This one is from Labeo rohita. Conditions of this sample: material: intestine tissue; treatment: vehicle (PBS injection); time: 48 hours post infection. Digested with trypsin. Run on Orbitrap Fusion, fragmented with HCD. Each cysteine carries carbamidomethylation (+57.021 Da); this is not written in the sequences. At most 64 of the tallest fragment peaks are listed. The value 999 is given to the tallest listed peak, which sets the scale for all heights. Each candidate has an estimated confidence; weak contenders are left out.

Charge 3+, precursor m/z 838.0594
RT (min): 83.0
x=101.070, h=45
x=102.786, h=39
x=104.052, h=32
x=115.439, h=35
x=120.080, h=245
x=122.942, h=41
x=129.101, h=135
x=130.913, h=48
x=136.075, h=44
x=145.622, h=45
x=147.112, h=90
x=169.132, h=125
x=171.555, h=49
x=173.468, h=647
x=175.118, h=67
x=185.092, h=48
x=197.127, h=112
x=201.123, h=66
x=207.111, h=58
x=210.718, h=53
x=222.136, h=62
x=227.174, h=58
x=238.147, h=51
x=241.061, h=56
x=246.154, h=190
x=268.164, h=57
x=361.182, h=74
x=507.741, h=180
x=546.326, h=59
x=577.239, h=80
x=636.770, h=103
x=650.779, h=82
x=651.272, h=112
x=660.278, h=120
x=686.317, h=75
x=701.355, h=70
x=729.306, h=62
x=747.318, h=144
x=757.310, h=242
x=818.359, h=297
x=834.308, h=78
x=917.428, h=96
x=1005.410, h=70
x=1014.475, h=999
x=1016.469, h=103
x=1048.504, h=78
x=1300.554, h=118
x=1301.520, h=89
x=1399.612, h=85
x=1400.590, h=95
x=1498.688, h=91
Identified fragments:
175.12: y1 +R
246.15: y2 +A
361.18: y3 +D
660.28: y6 +PSD
747.32: y7 +S
818.36: y8 +A
917.43: y9 +V
1014.48: y10 +P
507.74: y10(2+)
757.31: b6
577.24: b10(2+)
1300.55: b11 +F
650.78: b11(2+)
1399.61: b12 +V
1498.69: b13 +V
729.31: y7-H2O
169.13: int(VP-CO)
185.09: int(SP)
197.13: int(VP)
268.16: int(PVA)
120.08: Imm-F
Top hit: FN[+0.9840]DEHIPDSPFVVPVASPSDDAR (strong)
Matched intensity: 58%; Backbone bonds with an ion: 12 of 22; Precursor neutral mass: 2511.156 Da; Order not fixed by the main ion series: F1-I6, P7-P10, P18-D20